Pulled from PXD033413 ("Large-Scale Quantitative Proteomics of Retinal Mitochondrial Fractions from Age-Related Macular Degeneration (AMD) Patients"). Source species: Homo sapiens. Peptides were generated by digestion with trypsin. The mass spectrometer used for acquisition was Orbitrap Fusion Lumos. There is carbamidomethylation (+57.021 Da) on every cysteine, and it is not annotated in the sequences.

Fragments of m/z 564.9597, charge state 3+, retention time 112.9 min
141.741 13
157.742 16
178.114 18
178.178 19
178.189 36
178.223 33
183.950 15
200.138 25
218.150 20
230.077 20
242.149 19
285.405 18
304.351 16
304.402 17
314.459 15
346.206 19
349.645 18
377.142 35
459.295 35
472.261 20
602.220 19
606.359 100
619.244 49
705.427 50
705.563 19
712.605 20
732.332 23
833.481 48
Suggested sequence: NDFQNLQQVFLQAK
Certainty: confident
Chemical formula: C76H117N21O23; Calculated mass: 1691.8631 Da; Matched intensity: 61%; Protein match: Collectin-12 (COLEC12, Q5KU26); Location: 239-252; Observed mass: 1691.857 Da
Assigned peaks:
141.741 13 ?
157.742 16 ?
178.114 18 ?
178.178 19 ?
178.189 36 ?
178.223 33 ?
183.950 15 ?
200.138 25 y2-H2O
218.150 20 y2
230.077 20 b2
242.149 19 int(LQ)
285.405 18 ?
304.351 16 ?
304.402 17 ?
314.459 15 ?
346.206 19 y3
349.645 18 ?
377.142 35 b3
459.295 35 y4
472.261 20 ?
602.220 19 b5-NH3
606.359 100 y5
619.244 49 b5
705.427 50 y6
705.563 19 ?
712.605 20 ?
732.332 23 b6
833.481 48 y7